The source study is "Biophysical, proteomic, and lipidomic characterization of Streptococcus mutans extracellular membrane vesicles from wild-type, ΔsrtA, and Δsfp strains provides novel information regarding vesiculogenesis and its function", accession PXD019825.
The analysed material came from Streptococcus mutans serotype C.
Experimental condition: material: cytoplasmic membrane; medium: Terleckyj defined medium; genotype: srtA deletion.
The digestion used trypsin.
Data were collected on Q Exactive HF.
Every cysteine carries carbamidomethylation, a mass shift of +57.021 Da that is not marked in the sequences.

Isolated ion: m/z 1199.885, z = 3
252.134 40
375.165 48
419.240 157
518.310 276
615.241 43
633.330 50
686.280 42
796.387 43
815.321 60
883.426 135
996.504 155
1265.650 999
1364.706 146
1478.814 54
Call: DNQQEAEPNYWIEDDSWLVPTAISYDVPFR
Confidence: 90%
Could also be: n/a
Chemical formula: C163H229N39O54 | Intensity explained: 96% | Backbone bonds with an ion: 11 of 29 | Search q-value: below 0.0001 | Taxon: Streptococcus mutans | Observed mass: 3596.633 Da
Peak assignments:
375.165 int PNY
419.240 y3
518.310 y4
615.241 b5
633.330 y5
686.280 b6
796.387 y6
815.321 b7
883.426 y7
996.504 y8
1265.650 y11
1364.706 y12